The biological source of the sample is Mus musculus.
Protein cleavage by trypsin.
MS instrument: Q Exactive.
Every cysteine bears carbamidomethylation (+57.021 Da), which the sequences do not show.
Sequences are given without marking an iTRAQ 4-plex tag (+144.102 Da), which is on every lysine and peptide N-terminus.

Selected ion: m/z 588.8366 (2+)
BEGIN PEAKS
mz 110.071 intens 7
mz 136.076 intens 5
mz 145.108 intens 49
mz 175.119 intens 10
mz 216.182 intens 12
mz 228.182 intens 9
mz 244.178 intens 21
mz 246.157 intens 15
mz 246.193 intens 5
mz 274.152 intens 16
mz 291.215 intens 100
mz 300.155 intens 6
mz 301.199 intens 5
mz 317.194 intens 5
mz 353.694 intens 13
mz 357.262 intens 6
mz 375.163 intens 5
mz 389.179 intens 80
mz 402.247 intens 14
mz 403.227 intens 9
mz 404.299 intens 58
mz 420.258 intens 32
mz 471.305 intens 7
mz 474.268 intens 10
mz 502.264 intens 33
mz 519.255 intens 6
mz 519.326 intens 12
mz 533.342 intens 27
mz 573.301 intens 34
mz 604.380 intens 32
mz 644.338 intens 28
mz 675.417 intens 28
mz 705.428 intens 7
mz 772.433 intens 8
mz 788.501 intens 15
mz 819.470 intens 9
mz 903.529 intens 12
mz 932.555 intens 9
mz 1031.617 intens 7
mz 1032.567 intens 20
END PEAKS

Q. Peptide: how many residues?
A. The peptide has 8 residues.

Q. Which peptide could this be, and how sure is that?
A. EDLAALEK
Assignment confidence: very likely
Could also be: EDLAAIEK (long shot)

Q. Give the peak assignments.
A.
mz,ion
291.22,y_1
389.18,b_2
145.11,tag ion
573.30,b_4
502.26,b_3
604.38,y_4
420.26,y_2
644.34,b_5
675.42,y_5
533.34,y_3
274.15,b_1
788.50,y_6
246.16,a_1
402.25,y_2-H2O
903.53,y_7
474.27,a_3
403.23,y_2-NH3
300.16,int. DLA

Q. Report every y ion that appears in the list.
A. y1, y2, y3, y4, y5, y6 and y7.

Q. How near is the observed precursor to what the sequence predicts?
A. Calculated m/z 588.8393 implies an error of -4.7 ppm.

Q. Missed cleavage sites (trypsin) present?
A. It has none.

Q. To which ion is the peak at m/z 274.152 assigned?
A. m/z 274.152 is assigned as b_1, that is, the first residue (E), charge 1+.